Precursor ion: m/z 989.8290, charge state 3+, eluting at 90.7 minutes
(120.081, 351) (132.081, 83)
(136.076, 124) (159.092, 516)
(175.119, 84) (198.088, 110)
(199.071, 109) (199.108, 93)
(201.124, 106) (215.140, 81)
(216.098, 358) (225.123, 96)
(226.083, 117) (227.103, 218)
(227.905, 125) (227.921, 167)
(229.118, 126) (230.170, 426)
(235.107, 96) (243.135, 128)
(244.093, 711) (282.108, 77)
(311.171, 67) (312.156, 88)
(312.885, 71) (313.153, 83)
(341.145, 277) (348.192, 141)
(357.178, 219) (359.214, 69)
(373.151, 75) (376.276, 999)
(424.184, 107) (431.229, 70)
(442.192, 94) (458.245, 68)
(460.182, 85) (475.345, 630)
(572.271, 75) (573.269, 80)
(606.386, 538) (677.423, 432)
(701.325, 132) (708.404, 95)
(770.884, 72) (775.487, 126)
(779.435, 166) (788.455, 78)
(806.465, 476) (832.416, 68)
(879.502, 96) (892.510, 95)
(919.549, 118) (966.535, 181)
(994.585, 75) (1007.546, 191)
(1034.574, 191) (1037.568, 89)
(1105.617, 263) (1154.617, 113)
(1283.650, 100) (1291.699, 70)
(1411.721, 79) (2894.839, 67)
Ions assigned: {"y1": 376.276, "y6": 879.502, "y7": 966.535, "y8": 1037.568, "b4": 708.404, "b5": 779.435, "b6": 892.510, "b7": 1007.546, "b8": 1154.617, "b9": 1283.650, "b10": 1411.721, "Imm-F": 120.081, "Imm-Y": 136.076, "tag ion": 230.170}
Possible peptides:
  [+229.1629]-LCYVALDFEQEM[+15.9949]ATAASSSSLEK[+229.1629] (99%)
Mods: a TMT 6/10/11-plex tag on the N-terminus, oxidation on M12 and a TMT 6/10/11-plex tag on K23 | Elemental formula: C123[13C]8H209N27[15N]2O44S2 | Monoisotopic mass: 2966.4659 Da | Backbone bonds with an ion: 11 of 22 | Neutral mass: 2966.465 Da | Residues the ladder does not order: L1-V4, E11-A15, S18-E22

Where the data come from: The biological source of the sample is Homo sapiens. Sample conditions: strain: HEK293; material: cell lysate; treatment: anti-myc co-immunoprecipitation (PMP22 bait); extract: anti-myc immunoprecipitate; method: TMT 6-plex, MudPIT LC-MS/MS. Cleaved with trypsin. Acquired with HCD fragmentation.